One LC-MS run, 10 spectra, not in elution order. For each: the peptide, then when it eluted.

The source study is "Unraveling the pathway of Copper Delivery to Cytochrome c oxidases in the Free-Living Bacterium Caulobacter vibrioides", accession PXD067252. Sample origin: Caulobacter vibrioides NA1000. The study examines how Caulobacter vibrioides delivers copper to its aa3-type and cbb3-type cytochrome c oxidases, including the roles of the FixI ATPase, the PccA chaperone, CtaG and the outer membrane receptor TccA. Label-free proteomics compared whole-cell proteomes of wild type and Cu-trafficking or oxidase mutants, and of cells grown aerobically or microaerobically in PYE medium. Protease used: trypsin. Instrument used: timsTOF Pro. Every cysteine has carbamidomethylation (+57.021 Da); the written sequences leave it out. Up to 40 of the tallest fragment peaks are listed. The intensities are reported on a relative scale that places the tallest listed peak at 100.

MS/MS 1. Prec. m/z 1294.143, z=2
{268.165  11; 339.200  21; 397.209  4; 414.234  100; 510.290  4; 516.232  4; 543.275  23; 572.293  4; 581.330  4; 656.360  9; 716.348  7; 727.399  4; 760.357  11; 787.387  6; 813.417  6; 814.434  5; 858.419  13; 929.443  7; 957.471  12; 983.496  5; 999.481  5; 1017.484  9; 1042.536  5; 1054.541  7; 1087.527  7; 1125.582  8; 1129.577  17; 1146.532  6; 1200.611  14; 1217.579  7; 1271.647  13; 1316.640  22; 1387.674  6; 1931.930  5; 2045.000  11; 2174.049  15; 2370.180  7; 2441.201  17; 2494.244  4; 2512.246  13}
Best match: LTELDGMGTVEAVAASIDSALEPVAAG, very high, 99%
Matched peaks: 268.165 [internal PVA]; 339.200 [internal PVAA]; 397.209 [internal EPVA]; 414.234 [y(5)]; 543.275 [y(6)]; 572.293 [b(5)]; 656.360 [y(7)]; 727.399 [y(8)]; 760.357 [b(7)]; 814.434 [y(9)]; 929.443 [y(10)]; 999.481 [b(10)-H2O]; 1017.484 [b(10)]; 1042.536 [y(11)]; 1129.577 [y(12)]; 1146.532 [b(11)]; 1200.611 [y(13)]; 1217.579 [b(12)]; 1271.647 [y(14)]; 1316.640 [b(13)]; 1387.674 [b(14)]; 1931.930 [b(20)]; 2045.000 [b(21)]; 2174.049 [b(22)]; 2370.180 [b(24)]; 2441.201 [b(25)]; 2494.244 [b(26)-H2O]; 2512.246 [b(26)]
RT (min): 46.0

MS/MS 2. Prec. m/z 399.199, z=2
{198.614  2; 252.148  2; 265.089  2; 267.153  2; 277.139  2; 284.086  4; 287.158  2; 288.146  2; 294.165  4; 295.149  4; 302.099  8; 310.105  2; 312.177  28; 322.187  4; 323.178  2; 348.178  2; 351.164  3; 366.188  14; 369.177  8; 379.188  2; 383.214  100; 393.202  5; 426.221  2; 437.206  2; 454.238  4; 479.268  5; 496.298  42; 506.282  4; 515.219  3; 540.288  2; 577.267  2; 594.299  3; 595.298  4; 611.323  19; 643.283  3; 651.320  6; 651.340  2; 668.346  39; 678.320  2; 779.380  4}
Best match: EGDLAHR, very high, 99%
Matched peaks: 284.086 [b(3)-H2O]; 294.165 [y(2)-H2O]; 295.149 [y(2)-NH3]; 302.099 [b(3)]; 312.177 [y(2)]; 322.187 [internal LAH]; 366.188 [y(3)-NH3]; 383.214 [y(3)]; 479.268 [y(4)-NH3]; 496.298 [y(4)]; 594.299 [y(5)-NH3]; 611.323 [y(5)]; 651.320 [y(6)-NH3]; 668.346 [y(6)]
RT (min): 10.4

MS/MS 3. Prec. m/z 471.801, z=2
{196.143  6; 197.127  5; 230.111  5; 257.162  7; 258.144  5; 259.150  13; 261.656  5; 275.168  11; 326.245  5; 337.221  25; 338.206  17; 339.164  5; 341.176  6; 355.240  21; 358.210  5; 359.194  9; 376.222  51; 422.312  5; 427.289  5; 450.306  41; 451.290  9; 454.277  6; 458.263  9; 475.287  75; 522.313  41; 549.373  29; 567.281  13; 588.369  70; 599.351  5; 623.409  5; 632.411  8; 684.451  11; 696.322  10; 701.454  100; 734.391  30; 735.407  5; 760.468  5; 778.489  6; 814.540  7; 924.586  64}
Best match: QILLVTQK, very high, 99%
Matched peaks: 230.111 [internal TQ]; 257.162 [y(2)-H2O]; 258.144 [y(2)-NH3]; 275.168 [y(2)]; 326.245 [internal LLV]; 337.221 [b(3)-H2O]; 338.206 [b(3)-NH3]; 355.240 [b(3)]; 358.210 [y(3)-H2O]; 359.194 [y(3)-NH3]; 376.222 [y(3)]; 427.289 [internal LLVT]; 450.306 [b(4)-H2O]; 451.290 [b(4)-NH3]; 458.263 [y(4)-NH3]; 475.287 [y(4)]; 549.373 [b(5)-H2O]; 588.369 [y(5)]; 701.454 [y(6)]; 778.489 [b(7)-H2O]; 814.540 [y(7)]
RT (min): 30.1

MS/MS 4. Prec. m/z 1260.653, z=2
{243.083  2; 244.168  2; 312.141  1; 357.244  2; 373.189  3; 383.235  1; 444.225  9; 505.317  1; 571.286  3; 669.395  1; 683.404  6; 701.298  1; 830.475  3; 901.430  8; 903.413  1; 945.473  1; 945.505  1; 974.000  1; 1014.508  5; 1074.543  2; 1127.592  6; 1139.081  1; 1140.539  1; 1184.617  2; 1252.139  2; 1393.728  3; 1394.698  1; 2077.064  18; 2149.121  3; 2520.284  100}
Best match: IMQAPCTVIIGYDLDFPQTLPK, very high, 99%
Matched peaks: 244.168 [y(2)]; 357.244 [y(3)]; 373.189 [b(3)]; 444.225 [b(4)]; 571.286 [internal PCTVI]; 683.404 [y(6)]; 701.298 [b(6)]; 830.475 [y(7)]; 901.430 [b(8)]; 945.505 [y(8)]; 1014.508 [b(9)]; 1074.543 [y(19)++]; 1127.592 [b(10)]; 1184.617 [b(11)]; 1252.139 [parent-NH3++]; 2077.064 [y(18)]; 2520.284 [parent]
RT (min): 45.7

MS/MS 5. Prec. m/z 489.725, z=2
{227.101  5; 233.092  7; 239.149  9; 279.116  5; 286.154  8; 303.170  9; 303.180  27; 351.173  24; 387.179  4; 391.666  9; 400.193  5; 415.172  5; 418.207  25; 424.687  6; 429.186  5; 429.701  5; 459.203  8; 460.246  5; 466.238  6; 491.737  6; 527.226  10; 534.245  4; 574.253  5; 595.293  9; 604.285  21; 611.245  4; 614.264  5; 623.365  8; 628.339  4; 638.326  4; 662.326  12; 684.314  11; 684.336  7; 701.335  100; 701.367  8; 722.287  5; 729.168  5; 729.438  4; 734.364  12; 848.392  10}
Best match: YNPWDQR, very high, 98%
Matched peaks: 286.154 [y(2)-NH3]; 303.180 [y(2)]; 351.173 [y(5)++]; 400.193 [y(3)-H2O]; 418.207 [y(3)]; 527.226 [internal PWDQ]; 604.285 [y(4)]; 684.314 [y(5)-NH3]; 701.335 [y(5)]
RT (min): 25.1

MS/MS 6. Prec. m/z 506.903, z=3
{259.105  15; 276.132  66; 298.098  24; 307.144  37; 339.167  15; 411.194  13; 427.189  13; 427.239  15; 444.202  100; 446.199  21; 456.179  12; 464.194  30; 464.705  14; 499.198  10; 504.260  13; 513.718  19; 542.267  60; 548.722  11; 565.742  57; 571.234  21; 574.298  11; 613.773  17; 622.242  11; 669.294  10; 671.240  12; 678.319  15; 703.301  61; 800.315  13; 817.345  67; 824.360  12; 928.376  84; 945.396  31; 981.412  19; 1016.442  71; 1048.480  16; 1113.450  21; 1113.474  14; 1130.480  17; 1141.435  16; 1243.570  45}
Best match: FQINAQNCVHCK, very high, 99%
Matched peaks: 259.105 [b(2)-NH3]; 276.132 [b(2)]; 298.098 [internal HC]; 307.144 [y(2)]; 444.202 [y(3)]; 565.742 [y(9)++]; 574.298 [b(5)]; 613.773 [y(10)-NH3++]; 703.301 [y(5)]; 800.315 [y(6)-NH3]; 817.345 [y(6)]; 928.376 [y(7)-NH3]; 945.396 [y(7)]; 1016.442 [y(8)]; 1113.450 [y(9)-NH3]; 1130.480 [y(9)]; 1243.570 [y(10)]
RT (min): 22.7

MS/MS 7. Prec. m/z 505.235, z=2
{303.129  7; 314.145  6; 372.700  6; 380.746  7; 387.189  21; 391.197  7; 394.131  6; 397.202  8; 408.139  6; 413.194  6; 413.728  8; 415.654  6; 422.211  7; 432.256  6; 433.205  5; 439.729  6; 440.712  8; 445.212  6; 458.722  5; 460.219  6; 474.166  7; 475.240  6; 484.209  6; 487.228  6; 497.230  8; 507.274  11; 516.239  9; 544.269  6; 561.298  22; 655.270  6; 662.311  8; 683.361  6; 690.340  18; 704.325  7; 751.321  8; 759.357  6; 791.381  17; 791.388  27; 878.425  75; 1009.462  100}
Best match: MSTEEREK, very high, 99%
Matched peaks: 387.189 [y(6)-H2O++]; 432.256 [y(3)]; 516.239 [internal TEER]; 544.269 [y(4)-NH3]; 561.298 [y(4)]; 690.340 [y(5)]; 791.388 [y(6)]; 878.425 [y(7)]; 1009.462 [parent]
RT (min): 6.0

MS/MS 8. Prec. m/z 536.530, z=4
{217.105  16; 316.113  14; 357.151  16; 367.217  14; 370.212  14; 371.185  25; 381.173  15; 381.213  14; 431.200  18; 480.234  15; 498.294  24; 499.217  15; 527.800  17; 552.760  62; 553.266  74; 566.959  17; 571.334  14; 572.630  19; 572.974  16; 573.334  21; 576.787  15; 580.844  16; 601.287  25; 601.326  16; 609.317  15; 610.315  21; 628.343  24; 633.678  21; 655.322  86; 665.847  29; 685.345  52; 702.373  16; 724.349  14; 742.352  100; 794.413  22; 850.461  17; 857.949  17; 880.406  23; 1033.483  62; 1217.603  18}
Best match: DEALKQQIIAGPHSPGYYR, very high, 99%
Matched peaks: 316.113 [b(3)]; 431.200 [y(7)-H2O++]; 552.760 [y(10)++]; 553.266 [y(10)++ isotope]; 633.678 [y(17)+++]; 655.322 [y(5)]; 665.847 [y(12)++]; 685.345 [b(6)]; 724.349 [y(6)-H2O]; 742.352 [y(6)]; 857.949 [y(15)++]; 1033.483 [y(9)]; 1217.603 [y(11)]
RT (min): 29.3

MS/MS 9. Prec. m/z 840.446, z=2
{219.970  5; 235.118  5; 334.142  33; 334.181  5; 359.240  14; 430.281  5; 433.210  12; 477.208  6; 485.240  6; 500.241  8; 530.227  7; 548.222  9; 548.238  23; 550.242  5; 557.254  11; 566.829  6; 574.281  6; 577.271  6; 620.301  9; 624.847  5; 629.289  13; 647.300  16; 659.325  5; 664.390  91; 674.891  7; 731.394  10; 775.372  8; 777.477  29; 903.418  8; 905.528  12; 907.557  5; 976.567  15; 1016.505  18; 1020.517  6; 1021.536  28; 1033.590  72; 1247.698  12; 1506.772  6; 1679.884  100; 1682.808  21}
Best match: AFDVDVGAQLPHAALR, very high, 99%
Matched peaks: 235.118 [internal PH]; 334.142 [b(3)]; 359.240 [y(3)]; 430.281 [y(4)]; 433.210 [b(4)]; 530.227 [b(5)-H2O]; 548.238 [b(5)]; 566.829 [y(11)++]; 629.289 [b(6)-H2O]; 647.300 [b(6)]; 664.390 [y(6)]; 731.394 [y(14)++]; 775.372 [b(8)]; 777.477 [y(7)]; 903.418 [b(9)]; 905.528 [y(8)]; 976.567 [y(9)]; 1016.505 [b(10)]; 1033.590 [y(10)]; 1247.698 [y(12)]; 1679.884 [parent]
RT (min): 37.2

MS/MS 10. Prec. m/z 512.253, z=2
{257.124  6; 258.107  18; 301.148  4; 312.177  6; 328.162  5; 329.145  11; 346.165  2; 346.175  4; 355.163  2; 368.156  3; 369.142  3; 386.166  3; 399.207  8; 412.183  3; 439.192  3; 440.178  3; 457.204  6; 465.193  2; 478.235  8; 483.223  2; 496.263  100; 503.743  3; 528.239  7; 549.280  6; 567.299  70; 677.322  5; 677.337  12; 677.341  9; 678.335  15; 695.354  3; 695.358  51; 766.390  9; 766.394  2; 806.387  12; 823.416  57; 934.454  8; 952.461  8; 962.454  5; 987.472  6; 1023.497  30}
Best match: AEGAQAPSHR, very high, 99%
Matched peaks: 257.124 [internal GAQ]; 258.107 [b(3)]; 301.148 [a(4)]; 312.177 [y(2)]; 328.162 [internal GAQA]; 329.145 [b(4)]; 386.166 [internal EGAQ]; 399.207 [y(3)]; 439.192 [b(5)-H2O]; 440.178 [b(5)-NH3]; 457.204 [b(5)]; 496.263 [y(4)]; 503.743 [parent-NH3++]; 528.239 [b(6)]; 567.299 [y(5)]; 677.341 [y(6)-H2O]; 678.335 [y(6)-NH3]; 695.358 [y(6)]; 766.394 [y(7)]; 806.387 [y(8)-NH3]; 823.416 [y(8)]; 934.454 [y(9)-H2O]; 952.461 [y(9)]; 1023.497 [parent]
RT (min): 6.0